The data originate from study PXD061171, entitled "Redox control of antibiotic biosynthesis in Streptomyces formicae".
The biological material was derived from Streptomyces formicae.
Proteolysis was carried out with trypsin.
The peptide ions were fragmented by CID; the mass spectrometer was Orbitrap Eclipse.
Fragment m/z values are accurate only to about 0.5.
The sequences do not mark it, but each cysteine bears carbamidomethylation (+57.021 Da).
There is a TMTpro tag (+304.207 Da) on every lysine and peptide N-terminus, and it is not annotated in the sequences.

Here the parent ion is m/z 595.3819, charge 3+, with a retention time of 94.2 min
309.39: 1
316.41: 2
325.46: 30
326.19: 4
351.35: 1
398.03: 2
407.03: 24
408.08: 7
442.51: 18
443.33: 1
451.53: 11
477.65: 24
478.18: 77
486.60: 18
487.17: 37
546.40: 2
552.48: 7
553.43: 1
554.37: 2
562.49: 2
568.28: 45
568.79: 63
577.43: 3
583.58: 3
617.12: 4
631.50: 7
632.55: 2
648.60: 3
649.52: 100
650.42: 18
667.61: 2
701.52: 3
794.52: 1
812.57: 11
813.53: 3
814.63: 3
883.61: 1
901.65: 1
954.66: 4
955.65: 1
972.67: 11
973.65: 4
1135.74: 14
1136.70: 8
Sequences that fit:
#1 LALVLSAYPTK - 55%
#2 IALVLSAYPTK - 35%
Precursor neutral mass: 1783.124 Da
Ion assignments (best match): y(3) 649.52 | b(7)-H2O^2 478.18 | b(8)^2 568.79 | b(7)^2 487.17 | y(3)^2 325.46 | y(4)^2 407.03 | y(5)^2 or b(6)-H2O^2 442.51 | y(3)+i 650.42 | b(8) 1135.74 | b(6)^2 or y(1) 451.53 | y(4) 812.57 | b(7) 972.67 | b(8)+i 1136.70 | y(3)-H2O 631.50 | y(2) 552.48 | b(7)+i 973.65 | b(9)^2 617.12 | b(7)-H2O 954.66 | y(9)^2 648.60 | b(4) 701.52 | y(4)+i 813.53 | b(10)^2 667.61 | y(3)-H2O+i 632.55 | y(5) 883.61 | b(7)-H2O+i 955.65 | b(6) 901.65 | y(2)+i 553.43